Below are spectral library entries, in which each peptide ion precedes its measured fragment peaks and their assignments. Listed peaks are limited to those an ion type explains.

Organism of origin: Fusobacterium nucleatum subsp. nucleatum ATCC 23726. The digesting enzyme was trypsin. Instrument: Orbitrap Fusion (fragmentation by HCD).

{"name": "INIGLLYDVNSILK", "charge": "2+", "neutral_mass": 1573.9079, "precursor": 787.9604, "Mz": [136.076, 147.113, 200.140, 211.108, 228.135, 260.197, 284.197, 285.156, 329.147, 381.215, 392.183, 398.241, 460.315, 494.299, 574.358, 673.426, 951.517, 1064.601, 1184.631, 1234.708], "abundance": [34, 25, 28, 12, 100, 13, 21, 17, 8, 13, 10, 18, 8, 9, 11, 15, 33, 28, 9, 23], "assignment": ["Y immonium", "y1", "a2", "b2-NH3", "b2", "y2", "int IGL", "int NIG", "int DVN", "b4-NH3", "int LYD", "b4", "y4", "b5-NH3", "y5", "y6", "y8", "y9", "b11-H2O", "y11"]}
Certainty: very strong

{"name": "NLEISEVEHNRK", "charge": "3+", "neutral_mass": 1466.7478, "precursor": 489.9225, "Mz": [129.102, 130.086, 147.113, 200.140, 211.108, 228.135, 277.662, 391.718, 417.257, 499.755, 554.317, 556.298, 556.798, 611.813, 683.357, 782.428, 911.469, 998.502], "abundance": [100, 29, 75, 64, 12, 13, 9, 10, 13, 28, 31, 9, 9, 9, 36, 23, 8, 32], "assignment": ["y1-H2O", "y1-NH3", "y1", "a2", "b2-NH3", "b2", "y4++", "y6++", "y3", "y8++", "y4", "y9++", "y9++ 13C", "y10-H2O++", "y5", "y6", "y7", "y8"]}
Certainty: very strong

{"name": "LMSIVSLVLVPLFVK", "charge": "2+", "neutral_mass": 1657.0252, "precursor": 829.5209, "Mz": [147.113, 173.129, 183.149, 185.165, 187.108, 201.070, 201.124, 211.144, 213.160, 217.137, 219.080, 245.132, 246.182, 282.182, 300.192, 310.213, 312.229, 314.154, 326.245, 332.164, 358.213, 393.251, 399.262, 413.277, 427.238, 431.233, 457.282, 603.388, 613.338, 702.456, 815.540, 914.609, 1027.692, 1114.723, 1213.791], "abundance": [6, 18, 5, 7, 3, 3, 17, 17, 12, 26, 4, 25, 7, 15, 28, 4, 3, 51, 5, 28, 33, 19, 5, 18, 13, 6, 21, 100, 3, 18, 16, 17, 7, 14, 8], "assignment": ["y1", "int SI-CO", "int PL-CO", "int IV-CO", "int VS", "int MS-H2O", "int SI", "int PL", "int IV", "a2", "int MS", "b2", "y2", "int SIV-H2O", "int SIV", "int LVP", "int VLV", "b3-H2O", "int LVL", "b3", "int PLF", "y3", "int VSLV", "int IVSL", "b4-H2O", "int MSIV", "int VPLF", "y5", "b6-H2O", "y6", "y7", "y8", "y9", "y10", "y11"]}
Certainty: very strong

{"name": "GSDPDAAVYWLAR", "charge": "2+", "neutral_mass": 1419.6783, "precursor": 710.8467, "Mz": [127.050, 136.076, 175.119, 242.079, 242.151, 246.157, 284.125, 328.115, 355.162, 359.241, 454.232, 545.322, 708.385, 807.454, 878.491, 949.528, 1064.555, 1161.607], "abundance": [18, 25, 29, 22, 9, 14, 48, 20, 54, 14, 12, 35, 100, 79, 85, 68, 62, 46], "assignment": ["b2-H2O", "Y immonium", "y1", "b3-H2O", "int AAV", "y2", "int PDA", "int DPD", "int PDAA", "y3", "int PDAAV", "y4", "y5", "y6", "y7", "y8", "y9", "y10"]}
Certainty: very strong

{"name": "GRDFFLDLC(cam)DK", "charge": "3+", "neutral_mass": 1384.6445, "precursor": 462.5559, "Mz": [129.102, 130.086, 133.043, 147.113, 197.103, 201.124, 214.130, 229.118, 235.108, 244.130, 248.071, 262.140, 263.103, 274.123, 276.065, 312.131, 329.157, 389.150, 404.160, 405.144, 422.171, 448.231, 476.226, 535.255, 595.299, 623.294, 632.272, 650.282, 763.366, 851.405], "abundance": [26, 14, 21, 20, 11, 34, 10, 17, 7, 5, 4, 38, 5, 4, 19, 13, 63, 10, 7, 8, 68, 38, 61, 38, 100, 75, 3, 49, 12, 9], "assignment": ["y1-H2O", "y1-NH3", "C(cam) immonium", "y1", "b2-NH3", "int LD-CO", "b2", "int LD", "int DF-CO", "y2-H2O", "int C(cam)D-CO", "y2", "int DF", "int LC(cam)", "int C(cam)D", "b3-NH3", "b3", "int DLC(cam)", "y3-H2O", "y3-NH3", "y3", "a4", "b4", "y4", "a5", "b5", "y5-H2O", "y5", "y6", "b7"]}
Certainty: very strong

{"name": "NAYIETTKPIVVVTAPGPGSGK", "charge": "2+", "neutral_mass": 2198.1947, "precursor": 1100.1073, "Mz": [158.093, 183.149, 186.088, 186.124, 204.135, 211.144, 230.150, 243.134, 249.160, 277.155, 291.167, 309.157, 310.213, 321.156, 327.204, 349.151, 406.199, 409.282, 427.228, 445.242, 462.236, 502.263, 508.350, 581.306, 591.280, 599.316, 670.354, 771.401, 775.365, 870.470, 969.539, 1278.745], "abundance": [6, 4, 11, 5, 5, 4, 6, 5, 6, 5, 4, 4, 10, 4, 6, 49, 4, 9, 5, 25, 9, 13, 4, 12, 6, 100, 16, 11, 4, 7, 6, 19], "assignment": ["a2", "int PI-CO", "b2", "y2-H2O", "y2", "int PI", "int TK", "int IE", "int YI-CO", "int YI", "y3", "int PGPG", "int PIV", "a3", "int TKP", "b3", "int YIE", "int PIVV", "y5-H2O", "y5", "b4", "y6", "int PIVVV", "y7-H2O", "b5", "y7", "y8", "y9", "b7-H2O", "y10", "y11", "y14"]}
Certainty: very strong